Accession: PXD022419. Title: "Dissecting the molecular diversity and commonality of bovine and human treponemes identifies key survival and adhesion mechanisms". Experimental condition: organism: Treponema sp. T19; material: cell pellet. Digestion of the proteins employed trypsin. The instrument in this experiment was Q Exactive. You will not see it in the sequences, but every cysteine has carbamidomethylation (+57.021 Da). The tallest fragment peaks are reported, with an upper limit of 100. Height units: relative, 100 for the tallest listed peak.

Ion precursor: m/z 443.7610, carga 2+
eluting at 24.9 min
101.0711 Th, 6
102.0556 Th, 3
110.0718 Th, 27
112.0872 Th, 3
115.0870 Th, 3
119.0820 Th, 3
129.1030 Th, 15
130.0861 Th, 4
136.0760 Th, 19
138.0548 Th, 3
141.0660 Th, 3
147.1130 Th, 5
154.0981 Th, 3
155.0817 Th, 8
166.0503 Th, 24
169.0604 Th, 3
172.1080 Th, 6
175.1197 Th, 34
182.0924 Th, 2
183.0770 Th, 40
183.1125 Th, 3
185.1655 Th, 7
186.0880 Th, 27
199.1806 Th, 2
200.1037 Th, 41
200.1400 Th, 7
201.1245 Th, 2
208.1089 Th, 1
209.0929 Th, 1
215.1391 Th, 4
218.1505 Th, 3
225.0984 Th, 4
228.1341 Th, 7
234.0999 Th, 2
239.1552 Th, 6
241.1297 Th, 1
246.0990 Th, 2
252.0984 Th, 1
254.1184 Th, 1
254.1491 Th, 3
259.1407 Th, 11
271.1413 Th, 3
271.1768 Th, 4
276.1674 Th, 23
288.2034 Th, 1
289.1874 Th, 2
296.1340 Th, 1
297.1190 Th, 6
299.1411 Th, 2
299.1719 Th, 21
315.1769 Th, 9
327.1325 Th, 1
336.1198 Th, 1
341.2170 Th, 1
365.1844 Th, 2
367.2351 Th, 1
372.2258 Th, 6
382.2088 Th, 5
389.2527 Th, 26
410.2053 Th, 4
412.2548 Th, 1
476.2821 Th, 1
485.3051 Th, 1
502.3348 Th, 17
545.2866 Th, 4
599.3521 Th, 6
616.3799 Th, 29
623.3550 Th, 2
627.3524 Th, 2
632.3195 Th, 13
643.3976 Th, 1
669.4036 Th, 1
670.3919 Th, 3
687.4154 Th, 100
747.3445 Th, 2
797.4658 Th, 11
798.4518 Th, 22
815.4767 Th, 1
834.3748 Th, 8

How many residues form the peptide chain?
8 residues.

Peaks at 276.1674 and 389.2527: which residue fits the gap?
The observed gap, 113.0853, agrees with the residue mass of leucine or isoleucine (L/I), 113.0841.

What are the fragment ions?
687.42 y6, 200.10 b2, 183.08 b2-NH3, 175.12 y1, 616.38 y5, 186.09 int AN, 389.25 y3, 276.17 y2, 798.45 y7-NH3, 299.17 int ANI, 502.33 y4, 797.47 y7-H2O, 259.14 y2-NH3, 228.13 int NI, 200.14 int NI-CO, 101.07 Q immonium, 372.23 y3-NH3, 172.11 a2, 599.35 y5-NH3, 215.14 int IT, 271.14 b3, 112.09 R-NH3 immonium, 670.39 y6-NH3, 182.09 b2-H2O, 412.25 int ANII, 669.40 y6-H2O, 815.48 y7, 485.31 y4-NH3, 341.22 int NII

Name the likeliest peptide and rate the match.
AQANIITR
Certainty: firm, 99%
Probable co-eluting peptide: LVGSHSDSPCLR, 3+, precursor 443.22. Ions: 288.20 y2, 545.29 y4, 632.32 y5, 747.34 y6, 834.37 y7